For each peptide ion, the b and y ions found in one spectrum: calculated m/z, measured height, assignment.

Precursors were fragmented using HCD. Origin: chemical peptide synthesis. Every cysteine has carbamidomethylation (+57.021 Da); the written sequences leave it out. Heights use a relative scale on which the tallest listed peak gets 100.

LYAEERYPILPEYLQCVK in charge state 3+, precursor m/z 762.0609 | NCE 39
136.08 100 Y immonium
147.11 15 y(1)
246.18 8 y(2)
277.15 26 b(2)
348.19 5 b(3)
381.69 4 b(6)^2
406.21 35 y(3)
463.22 2 b(7)^2
477.23 2 b(4)
511.75 3 b(8)^2
518.76 7 y(8)^2
534.27 17 y(4)
606.28 2 b(5)
647.35 16 y(5)
761.90 1 y(12)^2
762.38 30 b(6)
810.42 27 y(6)
925.44 22 b(7)
939.46 14 y(7)
1004.51 2 y(16)^2
1022.49 9 b(8)
1036.51 30 y(8)
1135.58 29 b(9)
1149.60 3 y(9)
1248.66 10 b(10)
1474.76 2 b(12)

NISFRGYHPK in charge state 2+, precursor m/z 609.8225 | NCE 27
147.11 5 y(1)
228.13 4 b(2)
244.17 86 y(2)
381.22 3 y(3)
488.24 14 b(8)^2
496.26 4 y(8)^2
536.77 6 b(9)^2
552.80 3 y(9)^2
601.31 39 y(5)
618.34 2 b(5)
675.36 1 b(6)
838.42 8 b(7)
904.48 1 y(7)
975.48 100 b(8)
991.51 12 y(8)

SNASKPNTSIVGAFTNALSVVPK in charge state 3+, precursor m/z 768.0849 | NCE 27
147.11 8 y(1)
202.08 12 b(2)
244.17 100 y(2)
273.12 8 b(3)
343.23 36 y(3)
360.15 6 b(4)
400.70 2 b(8)^2
442.30 6 y(4)
444.21 11 b(9)^2
464.78 3 y(9)^2
488.25 8 b(5)
500.76 9 b(10)^2
529.33 26 y(5)
538.31 5 y(10)^2
550.29 10 b(11)^2
578.80 21 b(12)^2
614.32 12 b(13)^2
642.42 17 y(6)
651.87 7 y(13)^2
687.85 3 b(14)^2
699.34 2 b(7)
713.46 12 y(7)
738.38 7 b(15)^2
795.40 2 b(16)^2
800.39 4 b(8)
827.50 30 y(8)
830.92 25 b(17)^2
887.42 27 b(9)
928.55 40 y(9)
930.98 2 b(19)^2
980.51 2 b(20)^2
1000.51 42 b(10)
1030.04 2 b(21)^2
1051.09 3 y(21)^2
1075.61 29 y(10)
1099.57 16 b(11)
1146.65 12 y(11)
1156.60 5 b(12)
1203.67 44 y(12)
1227.63 10 b(13)
1302.74 14 y(13)
1374.70 3 b(14)
1475.75 1 b(15)

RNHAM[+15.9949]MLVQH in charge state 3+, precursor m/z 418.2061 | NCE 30
156.08 100 y(1)
204.61 34 b(3)^2
240.13 47 b(4)^2
271.15 12 b(2)
284.14 10 y(2)
313.65 93 b(5)^2
379.17 73 b(6)^2
383.20 15 y(3)
387.69 2 y(6)^2
408.21 56 b(3)
435.71 34 b(7)^2
479.25 16 b(4)
485.24 6 b(8)^2
496.29 13 y(4)
549.27 3 b(9)^2
626.28 8 b(5)
627.33 12 y(5)
757.32 8 b(6)
774.36 3 y(6)
870.41 6 b(7)
969.48 7 b(8)

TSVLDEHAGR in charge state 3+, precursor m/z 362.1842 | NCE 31
175.12 17 y(1)
189.09 23 b(2)
220.62 39 y(4)^2
232.14 24 y(2)
285.14 19 y(5)^2
288.16 1 b(3)
303.18 56 y(3)
342.66 43 y(6)^2
399.20 56 y(7)^2
440.24 53 y(4)
448.73 8 y(8)^2
569.28 54 y(5)
684.31 100 y(6)
797.39 53 y(7)